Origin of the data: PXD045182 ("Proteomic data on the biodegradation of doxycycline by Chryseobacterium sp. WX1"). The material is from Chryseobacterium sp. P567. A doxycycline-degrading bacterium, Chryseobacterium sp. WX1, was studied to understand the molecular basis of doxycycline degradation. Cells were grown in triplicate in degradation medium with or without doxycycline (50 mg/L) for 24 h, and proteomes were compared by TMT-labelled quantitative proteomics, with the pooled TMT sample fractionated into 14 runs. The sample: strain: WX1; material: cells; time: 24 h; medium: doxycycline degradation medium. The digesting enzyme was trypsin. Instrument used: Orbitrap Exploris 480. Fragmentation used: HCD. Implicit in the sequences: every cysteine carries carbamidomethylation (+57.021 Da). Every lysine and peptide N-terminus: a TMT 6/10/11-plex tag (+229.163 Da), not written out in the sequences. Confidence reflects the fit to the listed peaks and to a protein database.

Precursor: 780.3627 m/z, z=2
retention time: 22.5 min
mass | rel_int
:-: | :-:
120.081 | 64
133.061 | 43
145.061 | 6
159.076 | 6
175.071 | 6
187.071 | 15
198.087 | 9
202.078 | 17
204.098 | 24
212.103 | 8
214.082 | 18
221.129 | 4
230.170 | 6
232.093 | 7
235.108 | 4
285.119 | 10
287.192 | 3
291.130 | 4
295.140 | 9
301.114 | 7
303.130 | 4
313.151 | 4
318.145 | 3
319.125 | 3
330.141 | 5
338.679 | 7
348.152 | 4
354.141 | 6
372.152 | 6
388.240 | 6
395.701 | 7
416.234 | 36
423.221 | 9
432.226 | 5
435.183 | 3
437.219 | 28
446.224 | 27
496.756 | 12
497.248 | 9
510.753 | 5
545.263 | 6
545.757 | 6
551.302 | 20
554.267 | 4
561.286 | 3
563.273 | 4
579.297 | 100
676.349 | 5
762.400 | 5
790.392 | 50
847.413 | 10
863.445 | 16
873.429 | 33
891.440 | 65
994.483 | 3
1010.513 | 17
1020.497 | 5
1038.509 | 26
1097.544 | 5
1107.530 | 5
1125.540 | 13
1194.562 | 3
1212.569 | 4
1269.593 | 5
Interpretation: GEYPNTFSSGSAN (high)
Molecular formula: C64[13C]4H99N16[15N]O25
Precursor mass error: +0.4 ppm
Explained intensity: 77%
Measured neutral mass: 1558.711 Da
Termini: one end was not made by the enzyme
Annotated peaks:
- 579.297: b3
- 891.440: b6
- 120.081: F immonium
- 790.392: b5
- 133.061: y1
- 416.234: b2
- 873.429: b6-H2O
- 1038.509: b7
- 204.098: y2
- 551.302: a3
- 214.082: int(SSG-H2O)
- 1010.513: a7
- 863.445: a6
- 187.071: y2-NH3
- 1125.540: b8
- 295.140: int(PNT-H2O)
- 212.103: int(PN)
- 232.093: int(SSG)
- 230.170: whole tag
- 388.240: a2
- 145.061: int(SG)
- 175.071: int(SS)
- 159.076: int(SA)
- 1097.544: a8
- 1020.497: b7-H2O
- 762.400: a5
- 330.141: y4-H2O
- 676.349: b4
- 1269.593: b10
- 1107.530: b8-H2O
- 313.151: int(PNT)
- 1212.569: b9
- 291.130: y3
- 303.130: int(SGSA)
- 348.152: y4
- 235.108: int(FS)
- 561.286: b3-H2O
- 435.183: y5
- 319.125: int(SSGS)
- 287.192: b1
- 1194.562: b9-H2O